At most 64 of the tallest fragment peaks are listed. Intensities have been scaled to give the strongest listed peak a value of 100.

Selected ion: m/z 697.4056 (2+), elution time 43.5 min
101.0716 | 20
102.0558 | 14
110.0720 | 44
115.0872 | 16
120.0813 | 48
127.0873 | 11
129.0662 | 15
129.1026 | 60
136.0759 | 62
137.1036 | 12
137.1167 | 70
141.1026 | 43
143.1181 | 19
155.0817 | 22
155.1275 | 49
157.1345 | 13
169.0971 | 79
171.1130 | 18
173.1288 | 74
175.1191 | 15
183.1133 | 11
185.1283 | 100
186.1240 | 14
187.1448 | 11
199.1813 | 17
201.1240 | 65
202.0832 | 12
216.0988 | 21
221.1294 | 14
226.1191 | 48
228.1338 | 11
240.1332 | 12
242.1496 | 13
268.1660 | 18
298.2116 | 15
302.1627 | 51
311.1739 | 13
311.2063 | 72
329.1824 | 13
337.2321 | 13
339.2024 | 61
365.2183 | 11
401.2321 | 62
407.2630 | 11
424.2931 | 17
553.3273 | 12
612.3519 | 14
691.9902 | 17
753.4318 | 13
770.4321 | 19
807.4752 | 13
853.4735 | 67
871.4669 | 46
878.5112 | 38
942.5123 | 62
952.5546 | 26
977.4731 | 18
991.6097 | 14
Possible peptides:
1) LGPALATGNVVVM(ox)K(+8) [high]
PTMs: oxidation on M13 and a heavy SILAC label on K14
Elemental formula: C55[13C]6H108N14[15N]2O18S
Precursor error: +5.5 ppm
Bond coverage: 8 of 13
Protein match: Aldehyde dehydrogenase, mitochondrial (ALDH2, P05091)
Ions assigned: y1 +K(+8) = 155.13; y2 +M(ox) = 302.16; y3 +V = 401.23; y7 = 770.43; y9 +AT = 942.51; y12^2+ +PAL = 612.35; b2 +LG = 171.11; b3 +P = 268.17; b4 +A = 339.20; y1-H2O = 137.12; y3-CH4SO = 337.23; y8-H2O = 853.47; y10-CH4SO = 991.61; a2 = 143.12; a4 = 311.21; int. GPA = 226.12; int. VVV = 298.21

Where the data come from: The sample: organism: Homo sapiens; hepatitis C virus; strain: Huh7.5; material: cell lysate streptavidin pull-down; extract: biotinylated proteins, streptavidin enrichment, in-gel trypsin digest. Digestion: trypsin. The instrument was Q Exactive, and the fragmentation method was HCD.